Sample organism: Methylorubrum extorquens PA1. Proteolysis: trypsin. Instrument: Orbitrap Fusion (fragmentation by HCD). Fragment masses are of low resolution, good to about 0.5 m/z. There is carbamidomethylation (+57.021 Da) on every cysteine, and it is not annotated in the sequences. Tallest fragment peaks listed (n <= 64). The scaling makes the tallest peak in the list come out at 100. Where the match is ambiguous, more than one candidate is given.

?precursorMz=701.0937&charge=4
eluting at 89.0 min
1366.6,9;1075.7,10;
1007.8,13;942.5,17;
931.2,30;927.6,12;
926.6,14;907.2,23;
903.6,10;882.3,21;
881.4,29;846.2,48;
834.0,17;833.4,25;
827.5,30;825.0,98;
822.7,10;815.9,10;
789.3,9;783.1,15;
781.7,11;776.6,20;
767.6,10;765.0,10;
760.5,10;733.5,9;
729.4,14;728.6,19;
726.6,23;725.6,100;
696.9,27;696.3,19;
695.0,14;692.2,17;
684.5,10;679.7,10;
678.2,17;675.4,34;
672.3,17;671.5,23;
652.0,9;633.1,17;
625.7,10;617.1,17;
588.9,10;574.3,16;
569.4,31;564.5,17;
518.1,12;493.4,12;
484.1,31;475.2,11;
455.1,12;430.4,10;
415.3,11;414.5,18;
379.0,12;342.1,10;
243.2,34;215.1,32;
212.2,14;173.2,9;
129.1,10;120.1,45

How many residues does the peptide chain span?
25 residues in total.

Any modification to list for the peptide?
Negative.

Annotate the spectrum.
475.2 = y3, 574.3 = y4, 671.5 = y5, 728.6 = y6, 827.5 = y7, 414.5 = y7^2+, 484.1 = y13^3+, 783.1 = y14^2+, 833.4 = y15^2+, 907.2 = y16^2+, 942.5 = y17^2+, 173.2 = b2, 789.3 = b7, 725.6 = y13^2+ or b13^2+, 696.9 = precursor-H2O^4+, 120.1 = immonium F

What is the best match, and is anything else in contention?
#1 TAFPEGWEAFTDPGFIAHVGPVYHR, 99%

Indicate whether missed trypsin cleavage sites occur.
Zero missed sites.